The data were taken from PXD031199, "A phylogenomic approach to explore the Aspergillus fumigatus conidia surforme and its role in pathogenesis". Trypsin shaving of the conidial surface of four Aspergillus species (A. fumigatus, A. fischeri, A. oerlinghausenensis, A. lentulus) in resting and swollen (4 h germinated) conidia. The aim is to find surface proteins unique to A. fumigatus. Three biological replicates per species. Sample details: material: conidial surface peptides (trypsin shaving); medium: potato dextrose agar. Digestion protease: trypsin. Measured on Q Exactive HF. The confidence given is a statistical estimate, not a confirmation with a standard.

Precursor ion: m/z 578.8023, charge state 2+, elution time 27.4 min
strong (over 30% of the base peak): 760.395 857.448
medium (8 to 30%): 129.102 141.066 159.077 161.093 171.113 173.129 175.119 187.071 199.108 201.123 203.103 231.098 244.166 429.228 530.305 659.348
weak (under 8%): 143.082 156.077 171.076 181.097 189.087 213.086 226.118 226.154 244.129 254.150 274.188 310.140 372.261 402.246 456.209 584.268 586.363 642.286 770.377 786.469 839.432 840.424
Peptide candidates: {"GEIPTEQQVR": "99%"}
Mods: none | Monoisotopic mass: 1155.5884 Da | Intensity explained: 68% | Backbone bonds with an ion: 8 of 9 | Observed mass: 1155.590 Da | Peptide ends: one end was not made by the enzyme | Residues the ladder does not order: G1-E2
Fragment assignments: a2 (159.08) | internal-PT-CO (171.11) | y1 (175.12) | internal-PT-H2O (181.10) | b2 (187.07) | internal-PT (199.11) | internal-TE-CO (203.10) | internal-TE-H2O (213.09) | internal-TE (231.10) | y2 (274.19) | y3 (402.25) | y7++ (429.23) | internal-PTEQ (456.21) | y4 (530.31) | internal-PTEQQ (584.27) | y5 (659.35) | y6 (760.40) | y7-H2O (839.43) | y7-NH3 (840.42) | y7 (857.45)